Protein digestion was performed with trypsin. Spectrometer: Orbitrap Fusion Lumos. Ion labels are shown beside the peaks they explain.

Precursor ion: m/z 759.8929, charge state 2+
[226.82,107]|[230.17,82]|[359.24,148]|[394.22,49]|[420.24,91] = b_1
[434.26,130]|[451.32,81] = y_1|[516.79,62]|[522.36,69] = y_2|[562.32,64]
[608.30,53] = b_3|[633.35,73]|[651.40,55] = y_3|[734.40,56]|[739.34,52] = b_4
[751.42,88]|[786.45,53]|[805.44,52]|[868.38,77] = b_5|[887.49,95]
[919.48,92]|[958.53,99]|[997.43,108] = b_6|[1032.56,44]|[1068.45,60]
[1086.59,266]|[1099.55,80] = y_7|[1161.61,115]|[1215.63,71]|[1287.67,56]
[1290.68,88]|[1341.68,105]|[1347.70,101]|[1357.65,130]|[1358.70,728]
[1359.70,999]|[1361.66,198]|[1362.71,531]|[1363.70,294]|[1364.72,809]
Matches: {"[TMTpro]-N[Deamidated]GMMEEAK[TMTpro]": "90%"}
Modifications: a TMTpro tag on the N-terminus, deamidation on N1 and a TMTpro tag on K8
Formula: C51[13C]14H109N11[15N]4O21S2
Calculated mass: 1517.7715 Da
Precursor mass error: -0.2 ppm
Explained intensity: 10%
Bond coverage: 6 of 7
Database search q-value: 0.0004
Protein match: Protein translocase subunit SecD (secD, Q6MKZ2)
Taxon: Bdellovibrio bacteriovorus
Neutral mass: 1517.771 Da
Residues the ladder does not order: G2-M3